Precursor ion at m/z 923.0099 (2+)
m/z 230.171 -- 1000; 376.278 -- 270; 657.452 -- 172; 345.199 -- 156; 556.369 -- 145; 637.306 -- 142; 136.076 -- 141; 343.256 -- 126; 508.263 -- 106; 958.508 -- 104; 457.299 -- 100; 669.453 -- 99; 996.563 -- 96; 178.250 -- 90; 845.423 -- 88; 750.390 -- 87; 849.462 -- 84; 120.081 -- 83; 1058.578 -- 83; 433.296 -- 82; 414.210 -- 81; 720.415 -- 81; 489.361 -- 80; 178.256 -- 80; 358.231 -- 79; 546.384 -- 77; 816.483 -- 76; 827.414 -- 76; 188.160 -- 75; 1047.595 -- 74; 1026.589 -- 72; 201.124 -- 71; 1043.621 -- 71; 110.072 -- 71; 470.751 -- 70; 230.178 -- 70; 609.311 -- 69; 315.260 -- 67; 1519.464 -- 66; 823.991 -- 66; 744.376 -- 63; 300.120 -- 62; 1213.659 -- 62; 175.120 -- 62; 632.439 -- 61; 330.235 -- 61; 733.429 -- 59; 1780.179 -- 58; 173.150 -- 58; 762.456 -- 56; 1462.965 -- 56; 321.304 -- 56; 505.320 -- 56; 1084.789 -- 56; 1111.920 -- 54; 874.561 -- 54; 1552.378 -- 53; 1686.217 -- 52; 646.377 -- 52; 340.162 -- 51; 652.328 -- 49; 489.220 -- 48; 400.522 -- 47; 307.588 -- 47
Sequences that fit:
  [TMT6plex]-YDEIVSFSELGK[TMT6plex]: high, 98%
Mods: a TMT 6/10/11-plex tag on the N-terminus and a TMT 6/10/11-plex tag on K12; Elemental formula: C79[13C]8H135N15[15N]2O26; Calculated monoisotopic mass: 1843.9973 Da; Explained intensity: 38%; Bond coverage: 8 of 11; From protein: ABC transporter related (Dhaf_4465, B8FVR6); Position in protein: 132-143; Species: Desulfitobacterium hafniense
Fragment annotation:
m/z 230.171 -- 1000 whole tag; 376.278 -- 270 y1; 657.452 -- 172 unknown; 345.199 -- 156 unknown; 556.369 -- 145 unknown; 637.306 -- 142 b3; 136.076 -- 141 imm(Y); 343.256 -- 126 unknown; 508.263 -- 106 b2; 958.508 -- 104 unknown; 457.299 -- 100 unknown; 669.453 -- 99 unknown; 996.563 -- 96 y7; 178.250 -- 90 unknown; 845.423 -- 88 unknown; 750.390 -- 87 b4; 849.462 -- 84 b5; 120.081 -- 83 imm(F); 1058.578 -- 83 unknown; 433.296 -- 82 y2; 414.210 -- 81 unknown; 720.415 -- 81 unknown; 489.361 -- 80 unknown; 178.256 -- 80 unknown; 358.231 -- 79 unknown; 546.384 -- 77 y3; 816.483 -- 76 unknown; 827.414 -- 76 unknown; 188.160 -- 75 unknown; 1047.595 -- 74 unknown; 1026.589 -- 72 unknown; 201.124 -- 71 unknown; 1043.621 -- 71 unknown; 110.072 -- 71 unknown; 470.751 -- 70 unknown; 230.178 -- 70 unknown; 609.311 -- 69 a3; 315.260 -- 67 unknown; 1519.464 -- 66 unknown; 823.991 -- 66 unknown; 744.376 -- 63 unknown; 300.120 -- 62 unknown; 1213.659 -- 62 unknown; 175.120 -- 62 unknown; 632.439 -- 61 unknown; 330.235 -- 61 unknown; 733.429 -- 59 unknown; 1780.179 -- 58 unknown; 173.150 -- 58 unknown; 762.456 -- 56 y5; 1462.965 -- 56 unknown; 321.304 -- 56 unknown; 505.320 -- 56 unknown; 1084.789 -- 56 unknown; 1111.920 -- 54 unknown; 874.561 -- 54 unknown; 1552.378 -- 53 unknown; 1686.217 -- 52 unknown; 646.377 -- 52 unknown; 340.162 -- 51 unknown; 652.328 -- 49 unknown; 489.220 -- 48 unknown; 400.522 -- 47 unknown; 307.588 -- 47 unknown

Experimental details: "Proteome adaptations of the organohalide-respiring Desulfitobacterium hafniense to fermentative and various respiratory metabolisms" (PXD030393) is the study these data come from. Sample origin: Desulfitobacterium hafniense DCB-2. Sample details: strain: DCB-2; material: cells; extract: OFF-Gel peptide fraction; fraction: 01. Protease: trypsin. Measured on Orbitrap Fusion Lumos (HCD).